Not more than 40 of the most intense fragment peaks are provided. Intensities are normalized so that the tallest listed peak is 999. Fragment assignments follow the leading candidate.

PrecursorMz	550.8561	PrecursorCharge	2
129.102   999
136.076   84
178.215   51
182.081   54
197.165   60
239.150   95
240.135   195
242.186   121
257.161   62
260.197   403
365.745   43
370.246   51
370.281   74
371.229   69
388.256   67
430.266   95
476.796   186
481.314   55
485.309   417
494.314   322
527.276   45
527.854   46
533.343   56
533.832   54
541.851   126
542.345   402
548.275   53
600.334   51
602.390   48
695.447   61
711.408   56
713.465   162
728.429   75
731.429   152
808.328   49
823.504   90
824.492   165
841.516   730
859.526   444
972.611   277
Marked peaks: 260.20 -> y2 +KL | 388.26 -> y3 +Q | 602.39 -> y5 +TI | 731.43 -> y6 +E | 859.53 -> y7 +K | 430.27 -> y7++ | 972.61 -> y8 +L | 242.19 -> b2 +KL | 370.28 -> b3 +K | 841.52 -> b7 | 485.31 -> b8++ +K | 370.25 -> y3-H2O | 371.23 -> y3-NH3 | 481.31 -> b4-H2O | 695.45 -> b6-H2O | 823.50 -> b7-H2O | 824.49 -> b7-NH3 | 476.80 -> b8-NH3++ | 541.85 -> precursor-H2O++ | 542.35 -> precursor-NH3++ | 257.16 -> QK internal
Best hit: KLKETIQKL
Assignment confidence: 99%
Other contenders: none
PTMs: none
Chemical formula: C50H93N13O14
Theoretical neutral mass: 1099.6965 Da
Error: +1.0 ppm
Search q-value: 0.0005
Protein match: Apolipoprotein B-100 (APOB, P04114)
Position in protein: 2369-2377
Organism: Homo sapiens
Neutral mass: 1099.698 Da

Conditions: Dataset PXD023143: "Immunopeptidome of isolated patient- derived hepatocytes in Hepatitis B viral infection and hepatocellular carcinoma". Species sampled: Homo sapiens. Sample details: extract: HLA-I bound peptides (immunoprecipitation). Protease digestion: not performed. Setup: Orbitrap Fusion Lumos, HCD.